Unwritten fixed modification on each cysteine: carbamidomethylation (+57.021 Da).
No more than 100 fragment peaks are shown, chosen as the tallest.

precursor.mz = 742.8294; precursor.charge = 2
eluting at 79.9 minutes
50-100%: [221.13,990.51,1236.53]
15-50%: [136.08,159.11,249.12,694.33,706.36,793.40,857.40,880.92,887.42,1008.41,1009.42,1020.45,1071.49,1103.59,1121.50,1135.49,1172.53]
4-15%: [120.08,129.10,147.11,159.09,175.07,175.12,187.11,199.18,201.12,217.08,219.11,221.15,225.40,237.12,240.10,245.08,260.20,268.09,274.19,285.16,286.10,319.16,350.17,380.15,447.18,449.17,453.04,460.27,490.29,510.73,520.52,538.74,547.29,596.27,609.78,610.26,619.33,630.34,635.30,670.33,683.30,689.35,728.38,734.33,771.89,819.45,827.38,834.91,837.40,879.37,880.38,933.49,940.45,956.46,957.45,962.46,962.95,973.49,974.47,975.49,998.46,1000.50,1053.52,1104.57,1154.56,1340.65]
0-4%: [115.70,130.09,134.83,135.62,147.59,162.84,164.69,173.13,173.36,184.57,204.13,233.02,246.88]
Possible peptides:
#1 TFTDYYM[Oxidation]SWVR	0.99
Modified residues: oxidation on M7
Theoretical neutral mass: 1483.6442 Da
Precursor error: +0.0 ppm
Bond coverage: 9 of 10
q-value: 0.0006
Observed mass: 1483.644 Da
Peptide ends: one end was not made by the enzyme
Stretches of unproven order: T1-F2
Annotated peaks: 175.12 y1 +R | 274.19 y2 +V | 460.27 y3 +W | 547.29 y4 +S | 694.33 y5 +M[Oxidation] | 857.40 y6 +Y | 1020.45 y7 +Y | 510.73 y7++ | 1135.49 y8 +D | 1236.53 y9 +T | 249.12 b2 +TF | 350.17 b3 +T | 630.34 y5-CH4SO | 793.40 y6-CH4SO | 956.46 y7-CH4SO | 1071.49 y8-CH4SO | 1172.53 y9-CH4SO | 609.78 y9-H2O++ | 683.30 y10-H2O++ | 447.18 b4-H2O | 610.26 b5-H2O | 221.13 a2 | 380.15 internal TDY | 120.08 imm. F | 136.08 imm. Y | 159.09 imm. W

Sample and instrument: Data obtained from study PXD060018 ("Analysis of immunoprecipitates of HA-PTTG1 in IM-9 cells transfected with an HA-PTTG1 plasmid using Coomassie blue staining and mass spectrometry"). Sample: Homo sapiens. Sample details: strain: IM-9; material: cells; genotype: overexpression of HA-PTTG1; treatment: anti-HA immunoprecipitation (bait HA-PTTG1); extract: anti-HA agarose immunoprecipitate, SDS-PAGE gel bands. The sample was digested using trypsin. Instrument: LTQ Orbitrap, HCD.